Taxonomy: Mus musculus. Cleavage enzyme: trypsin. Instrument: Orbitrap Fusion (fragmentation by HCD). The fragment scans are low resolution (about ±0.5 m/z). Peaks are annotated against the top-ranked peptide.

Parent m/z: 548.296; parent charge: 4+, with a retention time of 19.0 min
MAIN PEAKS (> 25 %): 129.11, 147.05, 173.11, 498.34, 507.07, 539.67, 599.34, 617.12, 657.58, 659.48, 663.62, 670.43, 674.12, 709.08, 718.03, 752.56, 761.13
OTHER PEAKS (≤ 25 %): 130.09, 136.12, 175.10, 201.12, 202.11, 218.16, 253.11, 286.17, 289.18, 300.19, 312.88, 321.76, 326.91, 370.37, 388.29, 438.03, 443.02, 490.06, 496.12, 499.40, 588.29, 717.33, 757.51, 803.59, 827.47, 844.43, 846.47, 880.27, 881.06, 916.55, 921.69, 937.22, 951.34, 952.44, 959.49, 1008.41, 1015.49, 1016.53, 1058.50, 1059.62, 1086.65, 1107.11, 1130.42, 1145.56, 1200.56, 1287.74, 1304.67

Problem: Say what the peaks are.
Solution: [(129.11, "y1-H2O"), (136.12, "imm. Y"), (147.05, "y1"), (201.12, "y2-NH3"), (218.16, "y2"), (253.11, "b2-NH3"), (289.18, "y3"), (300.19, "b5++"), (370.37, "y4-H2O or b7-H2O++"), (388.29, "y4"), (443.02, "y9++"), (498.34, "b4"), (499.40, "b4 M+1"), (507.07, "y10++"), (539.67, "b15+++"), (588.29, "y11++"), (599.34, "b5"), (617.12, "y12++"), (670.43, "b6"), (674.12, "y13++"), (717.33, "y14++"), (757.51, "b7"), (761.13, "y15++"), (827.47, "b8-NH3"), (844.43, "b8"), (1015.49, "b10")]

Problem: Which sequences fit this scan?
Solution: LRLDTASSNGYQRPGSVVAAK, 99%

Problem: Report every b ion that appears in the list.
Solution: b4, b5, b6, b7, b8, b10 and b15.